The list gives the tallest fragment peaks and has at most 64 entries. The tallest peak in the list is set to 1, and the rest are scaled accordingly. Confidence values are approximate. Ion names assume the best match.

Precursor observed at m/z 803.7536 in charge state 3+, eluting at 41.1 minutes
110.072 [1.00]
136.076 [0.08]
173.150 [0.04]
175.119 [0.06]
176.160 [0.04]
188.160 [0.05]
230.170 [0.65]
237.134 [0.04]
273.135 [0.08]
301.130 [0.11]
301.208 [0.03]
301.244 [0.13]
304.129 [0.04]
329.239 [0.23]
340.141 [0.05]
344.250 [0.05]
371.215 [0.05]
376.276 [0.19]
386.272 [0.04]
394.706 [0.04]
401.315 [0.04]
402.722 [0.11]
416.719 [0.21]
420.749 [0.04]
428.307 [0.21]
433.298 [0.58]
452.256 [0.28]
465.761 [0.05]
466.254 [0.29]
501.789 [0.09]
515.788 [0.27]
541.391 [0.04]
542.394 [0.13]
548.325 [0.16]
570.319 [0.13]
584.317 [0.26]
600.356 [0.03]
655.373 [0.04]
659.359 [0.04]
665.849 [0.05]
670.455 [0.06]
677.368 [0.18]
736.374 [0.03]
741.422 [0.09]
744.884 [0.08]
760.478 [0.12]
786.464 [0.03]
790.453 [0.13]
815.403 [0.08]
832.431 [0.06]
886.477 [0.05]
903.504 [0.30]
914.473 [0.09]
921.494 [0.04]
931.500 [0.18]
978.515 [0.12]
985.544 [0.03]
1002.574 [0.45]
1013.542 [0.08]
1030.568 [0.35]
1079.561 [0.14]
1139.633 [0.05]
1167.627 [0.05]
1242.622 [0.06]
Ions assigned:
y1 +K(tmt): 376.276
y2 +G: 433.298
y3 +D: 548.325
y4 +E: 677.368
y5 +L: 790.453
y6 +M: 921.494
y7 +G: 978.515
y8 +T: 1079.561
y9 +Y: 1242.622
b1 +(tmt)-R: 386.272
b5: 832.431
b5++: 416.719
b6 +V: 931.500
b6++: 466.254
b7 +V: 1030.568
b7++: 515.788
b8 +H: 1167.627
b8++: 584.317
b9++ +Y: 665.849
b11++ +TG: 744.884
y4-H2O: 659.359
b4-NH3: 655.373
b5-NH3: 815.403
b6-NH3: 914.473
b7-NH3: 1013.542
b11-NH3++: 736.374
a6: 903.504
a7: 1002.574
a8: 1139.633
internal-VH: 237.134
internal-HY-CO: 273.135
internal-HY: 301.130
immonium H: 110.072
immonium Y: 136.076
tag ion: 230.170
Candidates:
1. (tmt)-RGQTC(cam)VVHYTGMLEDGK(tmt): 99%
Mods: a TMT 6/10/11-plex tag on the N-terminus, carbamidomethylation on C5 and a TMT 6/10/11-plex tag on K17 | Chemical formula: C97[13C]8H171N27[15N]2O31S2 | Calculated mass: 2408.2346 Da | Precursor error: +1.8 ppm | Share of listed intensity explained: 74% | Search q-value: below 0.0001 | Protein match: Peptidyl-prolyl cis-trans isomerase FKBP1A (Fkbp1a, P26883) | Location: 19-35 | Stretches of unproven order: G2-C5

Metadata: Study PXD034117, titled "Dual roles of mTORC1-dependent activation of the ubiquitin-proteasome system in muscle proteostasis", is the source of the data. Sample species: Mus musculus. Experimental condition: material: skeletal muscle. The proteins had been digested by trypsin. Recorded on Q Exactive HF.